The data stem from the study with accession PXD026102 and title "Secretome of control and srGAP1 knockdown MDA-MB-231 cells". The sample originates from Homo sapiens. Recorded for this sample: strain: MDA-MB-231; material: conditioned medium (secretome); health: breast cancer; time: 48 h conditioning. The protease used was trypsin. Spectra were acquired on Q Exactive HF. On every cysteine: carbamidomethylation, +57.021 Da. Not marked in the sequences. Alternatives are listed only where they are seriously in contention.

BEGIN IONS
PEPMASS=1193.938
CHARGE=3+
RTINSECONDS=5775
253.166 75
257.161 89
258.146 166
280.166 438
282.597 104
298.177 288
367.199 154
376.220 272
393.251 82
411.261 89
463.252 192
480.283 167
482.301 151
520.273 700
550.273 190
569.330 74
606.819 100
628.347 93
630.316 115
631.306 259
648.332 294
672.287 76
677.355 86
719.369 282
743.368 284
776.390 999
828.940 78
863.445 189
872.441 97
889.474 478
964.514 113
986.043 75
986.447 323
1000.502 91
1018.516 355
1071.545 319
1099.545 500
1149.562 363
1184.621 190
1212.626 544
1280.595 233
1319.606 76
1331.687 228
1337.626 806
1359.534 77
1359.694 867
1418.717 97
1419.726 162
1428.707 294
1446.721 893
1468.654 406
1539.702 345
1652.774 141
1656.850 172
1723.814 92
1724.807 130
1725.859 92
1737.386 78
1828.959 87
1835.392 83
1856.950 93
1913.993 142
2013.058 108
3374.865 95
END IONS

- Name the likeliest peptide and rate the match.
  LRATGEDENILFSPLSIALAMGMMELGAQGSTQK
ID confidence: high

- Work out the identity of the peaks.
  253.17 → b2-NH3
257.16 → y2-H2O
258.15 → y2-NH3
280.17 → int SPL-H2O
298.18 → int SPL
376.22 → y3
411.26 → int PLSI
463.25 → y4
482.30 → int PLSIA
520.27 → y5
550.27 → b10²⁺
606.82 → b11²⁺
628.35 → b6
630.32 → y6-H2O
631.31 → y6-NH3
648.33 → y6
719.37 → y7
743.37 → b7
776.39 → y8
828.94 → b15²⁺
863.45 → b16-H2O²⁺
872.44 → b16²⁺
889.47 → y9
964.51 → b18²⁺
986.45 → b9
1000.50 → y10-H2O
1018.52 → y10
1071.55 → a10
1099.55 → b10
1149.56 → y11
1184.62 → a11
1212.63 → b11
1280.60 → y12
1319.61 → y13-H2O
1337.63 → y13
1359.69 → b12
1428.71 → b13-H2O
1446.72 → b13
1468.65 → y14
1539.70 → y15
1652.77 → y16
1656.85 → b15
1723.81 → y17
1724.81 → y17+i
1725.86 → b16-H2O
1856.95 → b17

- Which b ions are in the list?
  b6, b7, b9, b10, b11, b12, b13, b15, b16, b17 and b18.